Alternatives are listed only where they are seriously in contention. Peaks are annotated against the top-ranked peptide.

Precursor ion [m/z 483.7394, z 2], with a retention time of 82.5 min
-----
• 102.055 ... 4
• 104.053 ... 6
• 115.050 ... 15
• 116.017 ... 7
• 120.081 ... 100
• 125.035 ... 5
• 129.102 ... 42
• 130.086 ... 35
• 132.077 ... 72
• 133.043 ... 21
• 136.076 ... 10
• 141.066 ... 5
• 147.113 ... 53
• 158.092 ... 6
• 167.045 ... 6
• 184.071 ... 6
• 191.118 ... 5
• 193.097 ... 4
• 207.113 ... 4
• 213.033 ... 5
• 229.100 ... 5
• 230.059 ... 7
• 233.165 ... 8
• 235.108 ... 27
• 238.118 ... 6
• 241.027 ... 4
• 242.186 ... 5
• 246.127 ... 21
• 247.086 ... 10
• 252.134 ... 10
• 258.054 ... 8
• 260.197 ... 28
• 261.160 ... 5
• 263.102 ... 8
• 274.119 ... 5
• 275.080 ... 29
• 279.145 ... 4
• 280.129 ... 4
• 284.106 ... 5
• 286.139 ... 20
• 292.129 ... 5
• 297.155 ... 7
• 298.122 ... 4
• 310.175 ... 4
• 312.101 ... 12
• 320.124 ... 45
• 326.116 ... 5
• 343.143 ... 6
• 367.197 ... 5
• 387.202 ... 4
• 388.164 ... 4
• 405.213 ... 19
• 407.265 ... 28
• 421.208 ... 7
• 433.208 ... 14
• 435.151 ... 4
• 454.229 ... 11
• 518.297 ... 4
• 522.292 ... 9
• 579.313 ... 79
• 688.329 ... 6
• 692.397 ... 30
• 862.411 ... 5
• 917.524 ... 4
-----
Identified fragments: y1 +K 147.113 | y2 +L 260.197 | y3 +F 407.265 | y4 +D 522.292 | y5 +G 579.313 | y6 +I 692.397 | b2 +NC[Carbamidomethyl] 275.080 | b3 +I 388.164 | y1-H2O 129.102 | y1-NH3 130.086 | y2-H2O 242.186 | b2-NH3 258.054 | a2 247.086 | int FL-CO 233.165 | int DF-CO 235.108 | int C[Carbamidomethyl]I-CO 246.127 | int FL 261.160 | int DF 263.102 | int C[Carbamidomethyl]I 274.119 | int IGD 286.139 | int GDF 320.124 | int IGDF 433.208 | F immonium 120.081 | C(cam) immonium 133.043
Peptide: NC[Carbamidomethyl]IGDFLK, secure
Chemical formula: C42H67N11O13S | Cleavages seen: 6 of 7

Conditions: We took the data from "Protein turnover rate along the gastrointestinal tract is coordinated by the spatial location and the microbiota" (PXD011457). The material is from Mus musculus. Sample conditions: fraction: SAX fraction pH 11. Cleaved with trypsin. MS2 fragmentation method: HCD.